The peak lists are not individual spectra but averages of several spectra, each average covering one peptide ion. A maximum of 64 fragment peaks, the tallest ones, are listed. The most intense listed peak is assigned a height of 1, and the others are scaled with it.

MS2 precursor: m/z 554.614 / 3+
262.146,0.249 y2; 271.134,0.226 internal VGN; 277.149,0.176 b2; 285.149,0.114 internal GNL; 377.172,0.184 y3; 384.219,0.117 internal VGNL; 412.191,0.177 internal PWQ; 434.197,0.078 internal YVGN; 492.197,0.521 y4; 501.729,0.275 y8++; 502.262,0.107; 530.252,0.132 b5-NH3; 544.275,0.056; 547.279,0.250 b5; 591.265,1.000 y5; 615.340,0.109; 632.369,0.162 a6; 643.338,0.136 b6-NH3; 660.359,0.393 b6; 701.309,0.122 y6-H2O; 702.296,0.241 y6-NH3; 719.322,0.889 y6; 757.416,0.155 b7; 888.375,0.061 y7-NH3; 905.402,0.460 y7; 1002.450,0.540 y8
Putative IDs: {"IYVGNLPWQVDDSR": 0.99}
Mods: none
Elemental formula: C75H112N20O23
Calculated monoisotopic mass: 1660.8209 Da
Matched intensity: 96%
Bond coverage: 9 of 13

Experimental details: In terms of species, the sample is from Zea mays. Frag. method: CID.